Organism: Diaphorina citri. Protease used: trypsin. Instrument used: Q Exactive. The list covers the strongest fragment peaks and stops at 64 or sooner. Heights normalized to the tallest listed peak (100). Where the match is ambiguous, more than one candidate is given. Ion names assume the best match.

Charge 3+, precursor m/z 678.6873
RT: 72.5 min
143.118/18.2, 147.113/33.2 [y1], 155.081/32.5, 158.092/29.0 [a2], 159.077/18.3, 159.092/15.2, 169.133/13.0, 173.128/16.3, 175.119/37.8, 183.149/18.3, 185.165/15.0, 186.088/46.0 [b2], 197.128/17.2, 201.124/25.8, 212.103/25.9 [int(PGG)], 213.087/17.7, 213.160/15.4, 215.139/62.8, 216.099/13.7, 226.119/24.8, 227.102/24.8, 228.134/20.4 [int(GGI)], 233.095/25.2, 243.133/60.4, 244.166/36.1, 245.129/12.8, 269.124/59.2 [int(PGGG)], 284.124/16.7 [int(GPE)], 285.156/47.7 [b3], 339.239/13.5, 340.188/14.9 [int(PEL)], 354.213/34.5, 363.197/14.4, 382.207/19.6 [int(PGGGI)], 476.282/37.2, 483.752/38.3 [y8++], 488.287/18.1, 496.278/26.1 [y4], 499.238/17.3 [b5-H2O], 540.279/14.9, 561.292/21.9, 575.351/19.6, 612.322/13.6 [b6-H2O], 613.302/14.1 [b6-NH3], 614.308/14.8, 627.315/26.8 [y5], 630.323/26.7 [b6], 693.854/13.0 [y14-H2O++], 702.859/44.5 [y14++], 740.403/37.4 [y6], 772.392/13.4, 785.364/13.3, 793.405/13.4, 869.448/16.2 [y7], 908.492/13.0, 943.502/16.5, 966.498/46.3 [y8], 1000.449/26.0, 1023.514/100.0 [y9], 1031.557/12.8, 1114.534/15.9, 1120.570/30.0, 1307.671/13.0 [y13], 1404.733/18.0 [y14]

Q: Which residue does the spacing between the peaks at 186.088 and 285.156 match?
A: Measured gap 99.068 versus residue mass 99.068: a match to valine (V).

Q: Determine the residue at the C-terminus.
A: K = lysine.

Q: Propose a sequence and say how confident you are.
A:
* NAVTMLPGGGIGPELMSYVK (firm)

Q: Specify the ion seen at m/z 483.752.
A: It is y8++ at m/z 483.752: the last 8 residues (PELMSYVK), charge 2+.

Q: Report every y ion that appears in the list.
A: y1, y4, y5, y6, y7, y8, y9, y13 and y14.

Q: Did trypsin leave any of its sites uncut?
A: Missed sites: 0.